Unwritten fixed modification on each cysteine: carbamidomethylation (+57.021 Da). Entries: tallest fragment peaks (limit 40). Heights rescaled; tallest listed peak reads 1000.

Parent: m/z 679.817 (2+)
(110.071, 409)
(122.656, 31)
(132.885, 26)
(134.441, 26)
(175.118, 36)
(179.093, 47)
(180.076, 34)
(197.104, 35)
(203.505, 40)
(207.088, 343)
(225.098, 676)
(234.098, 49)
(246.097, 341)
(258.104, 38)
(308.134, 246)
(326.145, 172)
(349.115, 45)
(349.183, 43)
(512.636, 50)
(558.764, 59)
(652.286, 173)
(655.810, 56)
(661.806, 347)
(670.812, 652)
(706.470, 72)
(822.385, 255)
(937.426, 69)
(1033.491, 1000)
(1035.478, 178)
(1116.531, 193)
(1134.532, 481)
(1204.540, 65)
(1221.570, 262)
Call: HSTPNGLSSESSR
Estimated probability: 99%
Chemical formula: C53H87N19O23; Calculated mass: 1357.6222 Da; Bonds covered: 7 of 12; Protein's organism: Homo sapiens; Neutral mass: 1357.619 Da
Interpreted peaks:
ion	m/z
immonium H	110.071
y_1	175.118
a_2	197.104
b_2-18	207.088
b_2	225.098
b_3-18	308.134
b_3	326.145
y_3	349.183
y_11-18^2	558.764
y_6	652.286
precursor-18^2	670.812
y_8	822.385
y_10	1033.491
y_11-18	1116.531
y_11	1134.532
y_12-17	1204.540
y_12	1221.570

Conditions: Organism of origin: Homo sapiens. For these spectra the fragmentation method was HCD.